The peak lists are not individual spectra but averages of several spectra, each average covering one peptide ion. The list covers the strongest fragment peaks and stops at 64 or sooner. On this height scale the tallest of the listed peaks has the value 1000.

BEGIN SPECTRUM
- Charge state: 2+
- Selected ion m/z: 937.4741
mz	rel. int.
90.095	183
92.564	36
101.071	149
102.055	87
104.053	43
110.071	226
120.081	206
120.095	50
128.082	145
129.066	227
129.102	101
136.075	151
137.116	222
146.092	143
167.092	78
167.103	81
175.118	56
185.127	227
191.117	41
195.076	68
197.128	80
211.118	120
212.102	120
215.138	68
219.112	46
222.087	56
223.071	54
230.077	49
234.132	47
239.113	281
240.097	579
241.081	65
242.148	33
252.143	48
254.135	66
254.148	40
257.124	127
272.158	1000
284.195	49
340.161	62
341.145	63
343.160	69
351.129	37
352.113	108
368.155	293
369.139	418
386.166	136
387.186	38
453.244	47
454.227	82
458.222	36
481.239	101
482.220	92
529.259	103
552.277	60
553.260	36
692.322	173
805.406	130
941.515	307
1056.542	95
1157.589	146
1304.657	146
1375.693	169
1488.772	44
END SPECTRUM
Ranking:
1. QQEIAFTDK[Label:13C(6)15N(2)]LYAADSR[Label:13C(6)15N(4)] [99%]
PTMs: a heavy SILAC label on K9 and a heavy SILAC label on R16; Molecular formula: C69[13C]12H126N16[15N]6O28; Share of listed intensity explained: 65%; Cleavages seen: 14 of 15; Order not fixed by the main ion series: none
Fragment annotation: 272.16 (y2+) | 240.10 (b2-NH3+) | 369.14 (b3-NH3+) | 941.52 (y8+) | 368.16 (b3-H2O+) | 239.11 (b2-H2O+) | 185.13 (y1+) | 120.08 (imm(F)) | 692.32 (y6+) | 1375.69 (y12+) | 136.08 (imm(Y)) | 101.07 (a1+) | 1304.66 (y11+) | 1157.59 (y10+) | 386.17 (b3+) | 805.41 (y7+) | 257.12 (b2+) | 529.26 (y5+) | 481.24 (b4-H2O+) | 1056.54 (y9+) | 482.22 (b4-NH3+) | 102.06 (imm(E)) | 552.28 (b5-H2O+) | 252.14 (internal DK[Label:13C(6)15N(2)]) | 219.11 (internal AF) | 1488.77 (y13+) | 191.12 (internal AF-CO) | 254.15 (y2-H2O+) | 387.19 (y3+) | 458.22 (y4+) | 553.26 (b5-NH3+)

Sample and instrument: organism=Escherichia coli. The fragments were produced by HCD.